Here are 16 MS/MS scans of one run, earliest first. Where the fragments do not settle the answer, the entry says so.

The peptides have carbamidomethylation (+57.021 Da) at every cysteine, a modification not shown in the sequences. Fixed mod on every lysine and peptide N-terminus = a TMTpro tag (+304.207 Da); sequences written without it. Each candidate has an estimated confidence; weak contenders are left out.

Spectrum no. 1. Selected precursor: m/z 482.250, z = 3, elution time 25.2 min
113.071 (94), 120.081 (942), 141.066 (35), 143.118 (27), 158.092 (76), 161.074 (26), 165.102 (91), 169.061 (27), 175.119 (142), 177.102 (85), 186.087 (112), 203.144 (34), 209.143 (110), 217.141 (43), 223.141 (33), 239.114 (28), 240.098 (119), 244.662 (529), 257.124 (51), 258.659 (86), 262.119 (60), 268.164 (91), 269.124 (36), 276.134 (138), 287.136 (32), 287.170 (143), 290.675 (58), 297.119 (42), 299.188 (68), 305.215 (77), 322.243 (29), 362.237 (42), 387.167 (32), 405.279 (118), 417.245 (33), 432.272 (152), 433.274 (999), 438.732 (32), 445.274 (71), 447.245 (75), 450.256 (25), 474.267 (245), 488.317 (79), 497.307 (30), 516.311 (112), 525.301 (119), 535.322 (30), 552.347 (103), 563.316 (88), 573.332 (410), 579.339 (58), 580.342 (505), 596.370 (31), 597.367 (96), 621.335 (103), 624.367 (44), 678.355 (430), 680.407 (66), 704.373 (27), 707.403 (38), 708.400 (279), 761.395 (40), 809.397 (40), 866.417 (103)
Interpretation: QFQRGTCSR picked at isotope +1
Certainty: 0.85
Formula: C53[13C]7H99N19[15N]2O18S
Explained intensity: 44%
Bond coverage: 5 of 8
Protein: Muscleblind-like protein 2 (MBNL2, Q5VZF2)
Position in protein: 21-29
Order not fixed by the main ion series: R4-G5, T6-S8
Peak annotations:
120.081: immonium F
158.092: y1-NH3+
175.119: y1+
262.119: y4++
276.134: internal-FQ
305.215: whole tag
405.279: a1+
433.274: b1+
552.347: a2+
563.316: b2-NH3+
580.342: b2+
680.407: a3+
708.400: b3+

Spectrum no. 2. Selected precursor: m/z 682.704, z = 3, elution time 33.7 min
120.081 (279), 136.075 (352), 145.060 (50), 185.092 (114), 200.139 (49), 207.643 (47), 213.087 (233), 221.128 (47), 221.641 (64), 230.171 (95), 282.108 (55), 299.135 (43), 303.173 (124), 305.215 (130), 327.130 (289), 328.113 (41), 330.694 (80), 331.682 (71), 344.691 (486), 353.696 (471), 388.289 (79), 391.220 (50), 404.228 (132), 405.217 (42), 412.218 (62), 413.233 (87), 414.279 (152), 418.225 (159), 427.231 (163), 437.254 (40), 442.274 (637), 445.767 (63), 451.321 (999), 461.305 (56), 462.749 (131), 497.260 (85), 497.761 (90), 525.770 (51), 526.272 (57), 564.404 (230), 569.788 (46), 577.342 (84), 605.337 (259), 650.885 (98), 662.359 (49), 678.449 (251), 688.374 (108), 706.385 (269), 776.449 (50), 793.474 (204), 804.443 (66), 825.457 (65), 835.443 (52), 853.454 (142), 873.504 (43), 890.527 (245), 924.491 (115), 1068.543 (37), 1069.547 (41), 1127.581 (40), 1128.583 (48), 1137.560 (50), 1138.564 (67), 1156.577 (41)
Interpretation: HYTFASGSPDNIK picked at isotope +1
Certainty: 0.99
Formula: C80[13C]14H143N19[15N]4O27
Explained intensity: 84%
Bond coverage: 11 of 12
Protein: Pleiotropic regulator 1 (PLRG1, O43660)
Position in protein: 384-396
Order not fixed by the main ion series: S6-G7
Peak annotations:
120.081: immonium F
136.075: immonium Y
145.060: internal-SG
185.092: internal-SP
213.087: internal-PD
221.641: b1++
303.173: b2++
305.215: whole tag
327.130: internal-PDN
344.691: b3-H2O++
353.696: b3++
414.279: a1+
418.225: b4-H2O++
427.231: b4++
437.254: y5-NH3++
442.274: b1+
445.767: y5++
451.321: y1+
462.749: b5++
497.260: b6-H2O++
497.761: b6-H2O++ M+1
525.770: b7-H2O++
526.272: b7-H2O++ M+1
564.404: y2+
577.342: a2+
605.337: b2+
678.449: y3+
688.374: b3-H2O+
706.385: b3+
776.449: y4-NH3+
793.474: y4+
825.457: a4+
835.443: b4-H2O+
853.454: b4+
873.504: y5-NH3+
890.527: y5+
924.491: b5+
1068.543: b7+
1069.547: b7+ M+1
1137.560: b8-H2O+
1138.564: b8-H2O+ M+1

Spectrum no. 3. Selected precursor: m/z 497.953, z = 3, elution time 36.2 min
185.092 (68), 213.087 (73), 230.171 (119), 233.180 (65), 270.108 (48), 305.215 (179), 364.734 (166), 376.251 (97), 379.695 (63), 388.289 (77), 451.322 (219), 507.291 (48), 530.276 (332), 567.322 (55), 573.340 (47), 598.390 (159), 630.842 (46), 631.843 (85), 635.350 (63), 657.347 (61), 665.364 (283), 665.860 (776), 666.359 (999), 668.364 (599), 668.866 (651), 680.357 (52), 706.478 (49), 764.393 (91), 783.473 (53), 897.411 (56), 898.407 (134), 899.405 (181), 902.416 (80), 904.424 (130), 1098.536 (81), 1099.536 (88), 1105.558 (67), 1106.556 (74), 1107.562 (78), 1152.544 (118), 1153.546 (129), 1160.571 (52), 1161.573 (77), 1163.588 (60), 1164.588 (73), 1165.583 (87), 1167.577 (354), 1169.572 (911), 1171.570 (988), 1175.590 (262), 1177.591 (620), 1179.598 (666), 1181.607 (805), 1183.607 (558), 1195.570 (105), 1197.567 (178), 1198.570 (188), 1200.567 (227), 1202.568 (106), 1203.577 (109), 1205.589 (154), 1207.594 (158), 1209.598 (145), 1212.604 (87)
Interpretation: AMQEALAK and a sodium ion in place of a proton (+21.982 Da), position not fixed by the fragments
Certainty: 0.40
Peak annotations:
305.215: whole tag
376.251: b1+
451.322: y1+
507.291: b2+
635.350: b3+
706.478: y4+

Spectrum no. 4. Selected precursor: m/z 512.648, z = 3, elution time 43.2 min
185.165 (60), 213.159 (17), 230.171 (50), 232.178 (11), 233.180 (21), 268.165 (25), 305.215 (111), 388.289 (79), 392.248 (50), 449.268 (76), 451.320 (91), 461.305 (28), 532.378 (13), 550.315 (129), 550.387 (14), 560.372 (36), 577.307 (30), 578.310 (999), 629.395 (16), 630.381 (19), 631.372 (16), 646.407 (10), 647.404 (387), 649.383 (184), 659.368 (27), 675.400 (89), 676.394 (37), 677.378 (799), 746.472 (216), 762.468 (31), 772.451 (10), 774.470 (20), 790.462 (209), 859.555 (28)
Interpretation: SGEVLVN[-17.0265]VK
Certainty: 0.75
Peak annotations:
185.165: internal-VL-CO
213.159: internal-VL
305.215: whole tag
392.248: b1+
449.268: b2+
451.320: y1+
532.378: y2-H2O+
550.315: a3+
550.387: y2+
578.310: b3+
629.395: y3-H2O+
630.381: y3-NH3+
647.404: y3+
649.383: a4+
659.368: b4-H2O+
677.378: b4+
746.472: y4+
762.468: a5+
772.451: b5-H2O+
790.462: b5+
859.555: y5+

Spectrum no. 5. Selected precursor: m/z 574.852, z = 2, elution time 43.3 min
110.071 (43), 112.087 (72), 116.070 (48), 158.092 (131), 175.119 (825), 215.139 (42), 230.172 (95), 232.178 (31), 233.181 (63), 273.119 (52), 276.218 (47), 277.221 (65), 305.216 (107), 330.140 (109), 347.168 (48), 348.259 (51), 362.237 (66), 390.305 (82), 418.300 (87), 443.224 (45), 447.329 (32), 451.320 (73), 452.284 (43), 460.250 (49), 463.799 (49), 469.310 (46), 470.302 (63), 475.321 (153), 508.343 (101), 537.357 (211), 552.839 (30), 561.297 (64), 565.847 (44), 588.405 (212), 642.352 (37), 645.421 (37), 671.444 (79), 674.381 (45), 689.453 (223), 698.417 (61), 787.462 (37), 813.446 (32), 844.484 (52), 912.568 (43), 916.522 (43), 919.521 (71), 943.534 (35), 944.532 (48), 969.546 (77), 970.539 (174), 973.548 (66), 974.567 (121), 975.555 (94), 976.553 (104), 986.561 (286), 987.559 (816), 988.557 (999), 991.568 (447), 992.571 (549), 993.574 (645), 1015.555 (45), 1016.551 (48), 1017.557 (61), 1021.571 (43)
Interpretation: GLLTIGDR
Certainty: 0.99
Formula: C44[13C]7H90N12[15N]2O15
Explained intensity: 29%
Bond coverage: 6 of 7
Protein: ATP-citrate synthase (ACLY, P53396)
Position in protein: 927-934
Order not fixed by the main ion series: G6-D7
Peak annotations:
112.087: immonium R-NH3
158.092: y1-NH3+
175.119: y1+
273.119: y2-NH3+
305.216: whole tag
330.140: y3-NH3+
347.168: y3+
362.237: b1+
443.224: y4-NH3+
447.329: a2+
460.250: y4+
475.321: b2+
561.297: y5+
565.847: precursor-H2O++
588.405: b3+
671.444: b4-H2O+
674.381: y6+
689.453: b4+
787.462: y7+
974.567: b7+

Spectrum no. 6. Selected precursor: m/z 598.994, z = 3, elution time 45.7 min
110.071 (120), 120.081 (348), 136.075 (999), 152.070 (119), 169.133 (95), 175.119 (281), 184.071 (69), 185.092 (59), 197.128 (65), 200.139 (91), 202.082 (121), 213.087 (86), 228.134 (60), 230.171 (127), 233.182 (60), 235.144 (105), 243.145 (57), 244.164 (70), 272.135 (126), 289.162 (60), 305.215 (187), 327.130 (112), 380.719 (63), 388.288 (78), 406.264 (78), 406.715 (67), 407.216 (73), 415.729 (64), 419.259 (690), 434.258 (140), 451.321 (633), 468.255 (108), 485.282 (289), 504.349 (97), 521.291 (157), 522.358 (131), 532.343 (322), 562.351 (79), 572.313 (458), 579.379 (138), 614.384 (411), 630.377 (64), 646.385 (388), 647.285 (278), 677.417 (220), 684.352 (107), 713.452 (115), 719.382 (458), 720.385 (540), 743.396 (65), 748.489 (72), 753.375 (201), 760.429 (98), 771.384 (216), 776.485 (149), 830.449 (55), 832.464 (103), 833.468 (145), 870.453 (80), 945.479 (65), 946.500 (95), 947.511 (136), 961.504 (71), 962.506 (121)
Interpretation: NLNNSNLFSPVNR picked at isotope +2
Certainty: 0.99
Formula: C71[13C]7H126N22[15N]2O24
Explained intensity: 46%
Bond coverage: 11 of 12
Protein: Nuclear pore complex protein Nup98-Nup96 (NUP98, P52948)
Position in protein: 604-616
Order not fixed by the main ion series: P10-V11
Peak annotations:
120.081: immonium F
175.119: y1+
243.145: y4++
272.135: y2-NH3+
289.162: y2+
305.215: whole tag
419.259: b1+
468.255: y4-NH3+
485.282: y4+
504.349: a2+
532.343: b2+
572.313: y5+
646.385: b3+
719.382: y6+
720.385: y6+ M+1
743.396: b4-NH3+
760.429: b4+
832.464: y7+
833.468: y7+ M+1
946.500: y8+
947.511: y8+ M+1
961.504: b6+
962.506: b6+ M+1

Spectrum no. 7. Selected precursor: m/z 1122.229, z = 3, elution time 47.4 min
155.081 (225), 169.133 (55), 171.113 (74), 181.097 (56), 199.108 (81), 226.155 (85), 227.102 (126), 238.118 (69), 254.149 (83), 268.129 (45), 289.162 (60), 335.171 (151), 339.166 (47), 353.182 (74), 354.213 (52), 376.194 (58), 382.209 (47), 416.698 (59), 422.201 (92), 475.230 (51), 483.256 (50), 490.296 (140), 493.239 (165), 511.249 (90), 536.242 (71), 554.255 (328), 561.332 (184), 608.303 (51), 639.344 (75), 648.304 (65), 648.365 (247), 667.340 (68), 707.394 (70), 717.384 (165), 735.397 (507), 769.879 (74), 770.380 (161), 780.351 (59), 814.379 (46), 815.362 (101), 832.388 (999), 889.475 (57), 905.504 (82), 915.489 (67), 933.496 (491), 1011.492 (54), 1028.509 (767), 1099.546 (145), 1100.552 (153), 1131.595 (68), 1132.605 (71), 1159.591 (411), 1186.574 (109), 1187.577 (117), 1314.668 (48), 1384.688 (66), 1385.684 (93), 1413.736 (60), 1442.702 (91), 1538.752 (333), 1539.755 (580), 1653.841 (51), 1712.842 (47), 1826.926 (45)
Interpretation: GQASSPTPEPGVGAGDLPGPTSAPVPSGSQSGGR picked at isotope +1
Certainty: 0.90
Formula: C135[13C]7H228N40[15N]2O52
Explained intensity: 79%
Bond coverage: 16 of 33
Protein: Mediator of DNA damage checkpoint protein 1 (MDC1, Q14676)
Position in protein: 960-993
Order not fixed by the main ion series: G1-Q2, P6-T7, P8-E9, P10-D16, P18-G19, P20-T21, P24-V25, P26-S27, G28-Q30, G32-R34
Peak annotations:
155.081: internal-PG
171.113: internal-PT-CO
181.097: internal-PT-H2O
199.108: internal-PT
227.102: internal-PE
254.149: internal-PGV
289.162: y3+
353.182: internal-PGPT
376.194: y4+
382.209: internal-PGVGA
416.698: y9++
490.296: b2+
511.249: internal-PGPTSA
561.332: b3+
648.304: y7+
648.365: b4+
717.384: b5-H2O+
735.397: b5+
769.879: y17++
770.380: y17++ M+1
814.379: y9-H2O+
815.362: y9-NH3+
832.388: y9+
905.504: a7+
915.489: b7-H2O+
933.496: b7+
1011.492: y11-NH3+
1028.509: y11+
1099.546: y12+
1100.552: y12+ M+1
1131.595: a9+
1132.605: a9+ M+1
1159.591: b9+
1186.574: y13+
1187.577: y13+ M+1
1384.688: y15+
1385.684: y15+ M+1
1538.752: y17+
1539.755: y17+ M+1
1712.842: b16+

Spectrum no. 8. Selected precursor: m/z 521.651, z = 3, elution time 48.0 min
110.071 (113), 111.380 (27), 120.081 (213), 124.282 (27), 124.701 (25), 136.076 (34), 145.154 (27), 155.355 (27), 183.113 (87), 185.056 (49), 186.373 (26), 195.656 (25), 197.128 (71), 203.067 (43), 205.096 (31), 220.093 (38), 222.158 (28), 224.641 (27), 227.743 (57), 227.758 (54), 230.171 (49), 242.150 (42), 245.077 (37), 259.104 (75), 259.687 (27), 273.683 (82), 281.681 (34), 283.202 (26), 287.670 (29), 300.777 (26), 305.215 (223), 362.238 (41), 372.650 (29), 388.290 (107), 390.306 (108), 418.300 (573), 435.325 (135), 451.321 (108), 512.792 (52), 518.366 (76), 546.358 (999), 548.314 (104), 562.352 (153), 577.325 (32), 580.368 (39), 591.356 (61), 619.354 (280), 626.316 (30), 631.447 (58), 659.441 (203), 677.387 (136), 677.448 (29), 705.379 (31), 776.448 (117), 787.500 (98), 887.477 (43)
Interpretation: LQIQVDE[-18.0106]K
Certainty: 0.70
Other contenders: LQIQVD[-18.0106]EK, 0.20
Protein: Iron-sulfur cluster assembly enzyme ISCU (ISCU, Q9H1K1)
Position in protein: 75-82
Peak annotations (top candidate):
242.150: internal-QI
281.681: y2++
305.215: whole tag
390.306: a1+
418.300: b1+
451.321: y1+
518.366: a2+
546.358: b2+
562.352: y2+
631.447: a3+
659.441: b3+
677.387: y3+
776.448: y4+
787.500: b4+
887.477: y5-NH3+

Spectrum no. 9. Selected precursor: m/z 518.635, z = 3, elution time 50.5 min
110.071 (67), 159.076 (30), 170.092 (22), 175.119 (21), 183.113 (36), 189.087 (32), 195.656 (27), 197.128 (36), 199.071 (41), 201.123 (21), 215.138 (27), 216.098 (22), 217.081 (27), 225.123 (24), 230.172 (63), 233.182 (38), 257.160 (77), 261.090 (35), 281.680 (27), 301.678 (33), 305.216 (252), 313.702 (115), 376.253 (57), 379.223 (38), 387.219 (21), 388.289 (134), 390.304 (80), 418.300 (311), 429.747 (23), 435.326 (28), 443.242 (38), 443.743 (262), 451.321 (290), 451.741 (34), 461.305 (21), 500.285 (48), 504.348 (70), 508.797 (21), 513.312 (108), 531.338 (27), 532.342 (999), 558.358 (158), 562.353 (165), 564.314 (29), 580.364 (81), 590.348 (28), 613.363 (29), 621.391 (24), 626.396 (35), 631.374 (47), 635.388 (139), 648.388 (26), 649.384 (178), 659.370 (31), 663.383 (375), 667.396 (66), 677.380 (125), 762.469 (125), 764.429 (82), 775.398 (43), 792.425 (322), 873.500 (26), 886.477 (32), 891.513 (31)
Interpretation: unassigned

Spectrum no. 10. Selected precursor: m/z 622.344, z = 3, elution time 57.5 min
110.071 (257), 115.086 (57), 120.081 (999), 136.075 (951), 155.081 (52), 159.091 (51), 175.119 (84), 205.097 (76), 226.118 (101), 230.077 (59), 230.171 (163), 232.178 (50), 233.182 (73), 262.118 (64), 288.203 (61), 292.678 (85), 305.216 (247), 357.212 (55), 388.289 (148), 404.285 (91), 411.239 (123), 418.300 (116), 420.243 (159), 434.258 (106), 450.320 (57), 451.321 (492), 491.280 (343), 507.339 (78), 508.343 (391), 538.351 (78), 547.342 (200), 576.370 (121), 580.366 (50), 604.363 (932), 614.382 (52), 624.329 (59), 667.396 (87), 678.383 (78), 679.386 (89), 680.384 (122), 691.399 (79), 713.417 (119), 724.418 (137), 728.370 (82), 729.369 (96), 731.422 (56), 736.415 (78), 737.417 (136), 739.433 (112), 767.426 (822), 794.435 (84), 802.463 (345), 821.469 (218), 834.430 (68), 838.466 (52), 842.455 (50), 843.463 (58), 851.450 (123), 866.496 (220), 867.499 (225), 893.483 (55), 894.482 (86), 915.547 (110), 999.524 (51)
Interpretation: DAIYVFGGDNGK picked at isotope +1
Certainty: 0.99
Formula: C72[13C]14H132N16[15N]4O25
Explained intensity: 61%
Bond coverage: 10 of 11
Protein: Leucine-zipper-like transcriptional regulator 1 (LZTR1, Q8N653)
Position in protein: 78-89
Order not fixed by the main ion series: D9-N10
Peak annotations:
120.081: immonium F
136.075: immonium Y
205.097: internal-FG
230.077: internal-DN
262.118: internal-FGG
305.216: whole tag
420.243: b1+
451.321: y1+
491.280: b2+
508.343: y2+
576.370: a3+
604.363: b3+
737.417: y4+
739.433: a4+
767.426: b4+
794.435: y5+
834.430: y6-NH3+
851.450: y6+
866.496: b5+
867.499: b5+ M+1

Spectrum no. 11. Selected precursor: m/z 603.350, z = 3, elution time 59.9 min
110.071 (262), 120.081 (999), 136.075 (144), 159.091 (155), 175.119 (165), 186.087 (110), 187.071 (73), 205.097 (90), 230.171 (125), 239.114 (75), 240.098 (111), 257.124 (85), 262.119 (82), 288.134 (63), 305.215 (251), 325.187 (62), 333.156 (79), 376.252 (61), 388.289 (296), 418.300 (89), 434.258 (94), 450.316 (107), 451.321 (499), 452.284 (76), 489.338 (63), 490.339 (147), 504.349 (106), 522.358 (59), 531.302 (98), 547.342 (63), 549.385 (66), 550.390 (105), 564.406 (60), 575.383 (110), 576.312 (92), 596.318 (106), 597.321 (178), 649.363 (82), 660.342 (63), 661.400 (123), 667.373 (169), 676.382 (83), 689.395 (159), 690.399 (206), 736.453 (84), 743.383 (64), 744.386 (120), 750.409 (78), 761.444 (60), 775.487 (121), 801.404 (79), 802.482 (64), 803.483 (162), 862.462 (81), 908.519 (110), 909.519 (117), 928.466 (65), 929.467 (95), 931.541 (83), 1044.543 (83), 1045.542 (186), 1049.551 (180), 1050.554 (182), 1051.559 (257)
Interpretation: FQSIAGLSTM[+15.9949]K picked at isotope +1
Certainty: 0.40
Peak annotations:
120.081: immonium F
305.215: whole tag
451.321: y1+
452.284: b1+
649.363: b3-H2O+
667.373: b3+
908.519: b6+
909.519: b6+ M+1

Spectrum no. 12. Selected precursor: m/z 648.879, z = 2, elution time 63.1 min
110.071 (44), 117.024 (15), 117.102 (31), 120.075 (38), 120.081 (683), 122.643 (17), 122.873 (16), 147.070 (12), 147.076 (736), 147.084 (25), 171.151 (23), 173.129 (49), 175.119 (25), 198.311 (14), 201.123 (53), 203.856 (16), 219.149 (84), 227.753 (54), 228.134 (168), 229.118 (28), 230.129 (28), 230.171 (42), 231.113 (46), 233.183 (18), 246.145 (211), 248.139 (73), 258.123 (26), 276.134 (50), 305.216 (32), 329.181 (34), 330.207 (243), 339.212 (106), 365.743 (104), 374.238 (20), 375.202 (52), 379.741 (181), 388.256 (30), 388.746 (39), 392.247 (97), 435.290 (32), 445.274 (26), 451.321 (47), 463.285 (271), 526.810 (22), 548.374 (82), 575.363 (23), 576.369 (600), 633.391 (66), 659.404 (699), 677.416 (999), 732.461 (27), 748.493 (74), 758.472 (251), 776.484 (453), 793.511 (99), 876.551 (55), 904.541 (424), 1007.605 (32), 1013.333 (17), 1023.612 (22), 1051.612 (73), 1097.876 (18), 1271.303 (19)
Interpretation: SALTVQFVQ
Certainty: 0.99
Formula: C53[13C]7H98N12[15N]2O17
Explained intensity: 79%
Bond coverage: 8 of 8
Order not fixed by the main ion series: none
Peak annotations:
120.081: immonium F
147.076: y1+
173.129: internal-TV-CO
201.123: internal-TV
228.134: y2-H2O+
229.118: y2-NH3+
246.145: y2+
248.139: internal-QF-CO
276.134: internal-QF
305.216: whole tag
329.181: internal-TVQ
375.202: y3-H2O+
392.247: b1+
435.290: a2+
445.274: b2-H2O+
463.285: b2+
548.374: a3+
576.369: b3+
659.404: b4-H2O+
677.416: b4+
748.493: a5+
758.472: b5-H2O+
776.484: b5+
876.551: a6+
904.541: b6+
1023.612: a7+
1051.612: b7+

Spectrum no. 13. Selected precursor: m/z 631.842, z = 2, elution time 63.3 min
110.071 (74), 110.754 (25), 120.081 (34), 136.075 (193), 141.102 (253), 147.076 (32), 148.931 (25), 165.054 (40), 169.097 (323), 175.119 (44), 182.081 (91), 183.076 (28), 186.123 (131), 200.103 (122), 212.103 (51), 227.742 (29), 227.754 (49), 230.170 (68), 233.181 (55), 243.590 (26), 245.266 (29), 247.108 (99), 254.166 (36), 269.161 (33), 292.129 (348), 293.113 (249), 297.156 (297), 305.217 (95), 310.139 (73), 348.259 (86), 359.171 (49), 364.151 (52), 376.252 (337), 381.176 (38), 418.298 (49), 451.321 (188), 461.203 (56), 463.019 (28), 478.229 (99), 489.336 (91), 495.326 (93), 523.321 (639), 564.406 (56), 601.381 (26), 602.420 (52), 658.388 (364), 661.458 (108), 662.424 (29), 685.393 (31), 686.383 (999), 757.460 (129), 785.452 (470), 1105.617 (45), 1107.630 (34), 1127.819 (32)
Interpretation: AFYVPAQY
Certainty: 0.99
Formula: C56[13C]7H88N10[15N]2O15
Explained intensity: 76%
Bond coverage: 7 of 7
Protein: Rho GTPase-activating protein 12 (ARHGAP12, Q8IWW6)
Position in protein: 61-68
Order not fixed by the main ion series: none
Peak annotations:
120.081: immonium F
136.075: immonium Y
141.102: internal-PA-CO
169.097: internal-PA
182.081: y1+
200.103: internal-AQ
292.129: y2-H2O+
293.113: y2-NH3+
297.156: internal-PAQ
305.217: whole tag
310.139: y2+
348.259: a1+
364.151: y3-NH3+
376.252: b1+
381.176: y3+
461.203: y4-NH3+
478.229: y4+
495.326: a2+
523.321: b2+
658.388: a3+
686.383: b3+
757.460: a4+
785.452: b4+

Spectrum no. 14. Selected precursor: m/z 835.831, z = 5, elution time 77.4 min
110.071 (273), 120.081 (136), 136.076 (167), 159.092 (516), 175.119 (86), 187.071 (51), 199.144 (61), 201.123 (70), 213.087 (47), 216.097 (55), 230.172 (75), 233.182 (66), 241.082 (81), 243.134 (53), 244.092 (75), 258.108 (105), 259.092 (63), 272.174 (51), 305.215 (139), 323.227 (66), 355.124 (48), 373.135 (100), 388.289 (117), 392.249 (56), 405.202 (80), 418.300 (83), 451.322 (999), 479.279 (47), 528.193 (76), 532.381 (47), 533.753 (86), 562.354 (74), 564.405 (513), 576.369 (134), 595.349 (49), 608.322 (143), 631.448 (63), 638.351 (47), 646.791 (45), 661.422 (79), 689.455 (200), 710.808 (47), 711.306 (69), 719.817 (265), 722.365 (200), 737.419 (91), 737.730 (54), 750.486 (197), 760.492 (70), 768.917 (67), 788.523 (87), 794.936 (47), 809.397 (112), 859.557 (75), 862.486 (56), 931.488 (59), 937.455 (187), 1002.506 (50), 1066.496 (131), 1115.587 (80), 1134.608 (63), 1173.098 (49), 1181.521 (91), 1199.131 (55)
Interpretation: SSENSQEDQEVVVVKEPDEGELEEEWLK picked at isotope +2
Certainty: 0.90
Formula: C162[13C]21H289N37[15N]6O66
Explained intensity: 60%
Bond coverage: 11 of 27
Protein: Rho GTPase-activating protein 18 (ARHGAP18, Q8N392)
Position in protein: 88-115
Order not fixed by the main ion series: Q9-E25
Peak annotations:
159.092: immonium W
187.071: internal-EG
199.144: internal-VV
213.087: internal-PD
216.097: internal-SQ
241.082: internal-EE-H2O
243.134: internal-EL
244.092: internal-EN
258.108: internal-QE
259.092: internal-EE
305.215: whole tag
355.124: internal-QED-H2O
373.135: internal-QED
392.249: b1+
451.322: y1+
479.279: b2+
528.193: internal-PDEGE
532.381: internal-VK
562.354: internal-KE
564.405: y2+
608.322: b3+
631.448: internal-VVK
661.422: internal-VKE
722.365: b4+
750.486: y3+
760.492: internal-VVKE
809.397: b5+
937.455: b6+
1066.496: b7+
1181.521: b8+

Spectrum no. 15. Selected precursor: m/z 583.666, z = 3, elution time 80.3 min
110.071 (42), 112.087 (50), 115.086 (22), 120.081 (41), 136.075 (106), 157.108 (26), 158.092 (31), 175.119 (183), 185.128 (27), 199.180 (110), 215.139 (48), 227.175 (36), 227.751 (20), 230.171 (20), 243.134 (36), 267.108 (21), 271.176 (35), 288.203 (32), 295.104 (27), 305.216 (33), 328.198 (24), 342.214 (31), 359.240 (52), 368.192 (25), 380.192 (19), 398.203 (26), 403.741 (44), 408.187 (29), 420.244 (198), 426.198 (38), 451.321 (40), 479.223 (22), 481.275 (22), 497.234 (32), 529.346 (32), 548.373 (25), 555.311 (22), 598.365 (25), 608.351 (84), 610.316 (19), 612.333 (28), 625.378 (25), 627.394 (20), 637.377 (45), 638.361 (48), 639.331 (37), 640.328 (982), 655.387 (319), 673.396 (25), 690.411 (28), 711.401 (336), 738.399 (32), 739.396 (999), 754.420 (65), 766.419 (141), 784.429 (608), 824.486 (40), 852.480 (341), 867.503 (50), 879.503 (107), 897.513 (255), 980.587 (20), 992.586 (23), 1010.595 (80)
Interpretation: DYGVLLEGS[-18.0106]GLALR
Certainty: 0.90
Formula: C73[13C]7H130N18[15N]2O23
Explained intensity: 86%
Bond coverage: 11 of 13
Protein: Thioredoxin-dependent peroxide reductase, mitochondrial (PRDX3, P30048)
Position in protein: 171-184
Order not fixed by the main ion series: Y2-G3, G10-L11
Peak annotations:
112.087: immonium R-NH3
136.075: immonium Y
157.108: y1-H2O+
158.092: y1-NH3+
175.119: y1+
185.128: internal-LA
199.180: internal-LL-CO
215.139: internal-LE-CO
227.175: internal-LL
243.134: internal-LE
271.176: y2-NH3+
288.203: y2+
305.216: whole tag
328.198: y7++
342.214: y3-NH3+
359.240: y3+
420.244: b1+
529.346: y5+
555.311: a2+
598.365: y6+
612.333: a3+
637.377: y7-H2O+
638.361: y7-NH3+
640.328: b3+
655.387: y7+
711.401: a4+
739.396: b4+
766.419: y8-H2O+
784.429: y8+
824.486: a5+
852.480: b5+
879.503: y9-H2O+
897.513: y9+
992.586: y10-H2O+
1010.595: y10+

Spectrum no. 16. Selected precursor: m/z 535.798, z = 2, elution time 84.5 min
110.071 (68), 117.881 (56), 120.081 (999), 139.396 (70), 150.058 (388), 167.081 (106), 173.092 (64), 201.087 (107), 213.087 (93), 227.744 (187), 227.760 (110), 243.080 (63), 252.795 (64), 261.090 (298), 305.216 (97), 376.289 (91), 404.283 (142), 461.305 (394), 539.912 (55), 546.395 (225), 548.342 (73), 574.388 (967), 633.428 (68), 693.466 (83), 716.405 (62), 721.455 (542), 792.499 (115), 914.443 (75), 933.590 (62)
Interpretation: VGLFAEM
Certainty: 0.99
Formula: C43[13C]7H80N8[15N]2O13S
Explained intensity: 79%
Bond coverage: 6 of 6
Protein: Rho guanine nucleotide exchange factor 2 (ARHGEF2, Q92974)
Position in protein: 612-618
Order not fixed by the main ion series: none
Peak annotations:
120.081: immonium F
150.058: y1+
173.092: internal-AE-CO
201.087: internal-AE
261.090: y2-H2O+
305.216: whole tag
376.289: a1+
404.283: b1+
461.305: b2+
546.395: a3+
574.388: b3+
693.466: a4+
721.455: b4+
792.499: b5+

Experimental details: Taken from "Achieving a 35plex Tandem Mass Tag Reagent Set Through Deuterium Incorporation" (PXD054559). The sample was obtained from Homo sapiens. Sample details: material: cells. Cleaved with trypsin. Fragmentation by HCD.